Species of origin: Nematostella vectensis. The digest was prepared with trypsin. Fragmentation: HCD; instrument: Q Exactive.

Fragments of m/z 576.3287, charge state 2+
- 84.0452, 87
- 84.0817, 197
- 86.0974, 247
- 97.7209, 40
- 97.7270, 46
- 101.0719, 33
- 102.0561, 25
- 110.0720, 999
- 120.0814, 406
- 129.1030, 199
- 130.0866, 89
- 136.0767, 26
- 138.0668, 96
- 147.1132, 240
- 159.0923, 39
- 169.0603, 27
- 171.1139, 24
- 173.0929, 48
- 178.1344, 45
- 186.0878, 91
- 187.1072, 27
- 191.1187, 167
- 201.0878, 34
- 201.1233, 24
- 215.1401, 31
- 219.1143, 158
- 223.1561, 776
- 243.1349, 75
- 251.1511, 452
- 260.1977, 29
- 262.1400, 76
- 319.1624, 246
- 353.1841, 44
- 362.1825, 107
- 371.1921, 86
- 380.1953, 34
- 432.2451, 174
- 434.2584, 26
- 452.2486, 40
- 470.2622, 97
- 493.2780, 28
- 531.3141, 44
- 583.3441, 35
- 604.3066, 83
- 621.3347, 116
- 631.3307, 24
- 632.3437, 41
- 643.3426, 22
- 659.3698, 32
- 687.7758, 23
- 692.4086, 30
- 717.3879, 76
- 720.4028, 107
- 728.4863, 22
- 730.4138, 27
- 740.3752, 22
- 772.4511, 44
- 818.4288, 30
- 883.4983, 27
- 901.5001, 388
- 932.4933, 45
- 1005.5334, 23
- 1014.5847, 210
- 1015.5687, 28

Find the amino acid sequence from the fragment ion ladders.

Neutral precursor mass: 1150.643 Da, from m/z 576.3287 at charge 2+.

y ions in order from the C-terminus, measured from water plus a proton (19.018):
y1 147.1132: +128.0954 = K
y2 262.1400: +115.0268 = D
y3 319.1624: +57.0224 = G
y4 432.2451: +113.0827 = L/I
y5 531.3141: +99.0690 = V
y6 659.3698: +128.0557 = Q
y7 772.4511: +113.0813 = L/I
y8 901.5001: +129.0490 = E
y9 1014.5847: +113.0846 = L/I
Subtract the last y ion from the whole peptide (MH+): 137.07 = H

b ions read from the N-terminal end; the starting point is a proton (1.007):
b2 251.1511: +250.1438 = a gap that could be H + L/I
b3 380.1953: +129.0442 = E
b4 493.2780: +113.0827 = L/I
b5 621.3347: +128.0567 = Q
b6 720.4028: +99.0681 = V
b(n) 1005.5334: +285.1306 = a gap that could be E + R, or V + W
Difference between MH+ less water and the last b ion: 128.11 = K

HIEIQVIGDK is the matched peptide, and its calculated mass is 1150.635 Da. The ladders do not distinguish L from I.

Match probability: 99%
Ion assignments:
y1 147.1132
y2 262.1400
y3 319.1624
y4 432.2451
y5 531.3141
y6 659.3698
y7 772.4511
y8 901.5001
y9 1014.5847
b2 251.1511
b3 380.1953
b4 493.2780
b5 621.3347
b6 720.4028
b9 1005.5334
y1-H2O 129.1030
y1-NH3 130.0866
y8-H2O 883.4983
b3-H2O 362.1825
b5-NH3 604.3066
a2 223.1561
a6 692.4086
internal IG 171.1139
internal IE-CO 215.1401
internal IE 243.1349
internal EIQ-H2O 353.1841
internal EIQ 371.1921
internal EIQV 470.2622
immonium E-H2O 84.0452
immonium K-NH3 84.0817
immonium L/I 86.0974
immonium Q 101.0719
immonium E 102.0561
immonium H 110.0720